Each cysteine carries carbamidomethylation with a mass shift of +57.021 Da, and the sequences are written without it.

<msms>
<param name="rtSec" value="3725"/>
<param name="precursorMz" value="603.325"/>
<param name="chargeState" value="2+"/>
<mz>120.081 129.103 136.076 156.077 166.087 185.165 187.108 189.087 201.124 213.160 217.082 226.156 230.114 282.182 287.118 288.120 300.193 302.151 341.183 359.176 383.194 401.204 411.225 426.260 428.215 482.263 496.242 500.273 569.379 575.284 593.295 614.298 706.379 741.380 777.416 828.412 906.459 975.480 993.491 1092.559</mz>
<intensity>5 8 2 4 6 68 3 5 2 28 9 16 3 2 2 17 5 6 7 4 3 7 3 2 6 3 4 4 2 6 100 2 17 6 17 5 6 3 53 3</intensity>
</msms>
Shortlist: {"LVSEALPKDSF": 0.99}
Modifications: none
Molecular formula: C55H88N12O18
Protein match: Protocadherin-12 (PCDH12, Q9NPG4)
Location: 362-372
Termini: one end was not made by the enzyme
Annotation:
593.30,y5
185.17,a2
993.49,y9
213.16,b2
706.38,y6
777.42,y7
288.12,int SEA
226.16,int PK
217.08,int SE
401.20,int SEAL
341.18,int PKD
428.22,int PKDS
166.09,y1
906.46,y8
575.28,y5-H2O
189.09,int SE-CO
120.08,imm. F
300.19,b3
500.27,b5
496.24,y4
1092.56,y10
187.11,int VS
975.48,y9-H2O
482.26,b5-H2O
411.23,b4-H2O
282.18,b3-H2O

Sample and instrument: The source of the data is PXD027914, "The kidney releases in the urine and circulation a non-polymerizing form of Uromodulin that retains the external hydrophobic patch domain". The sample material stems from Homo sapiens. Proteolysis: chymotrypsin. Dissociation method: HCD.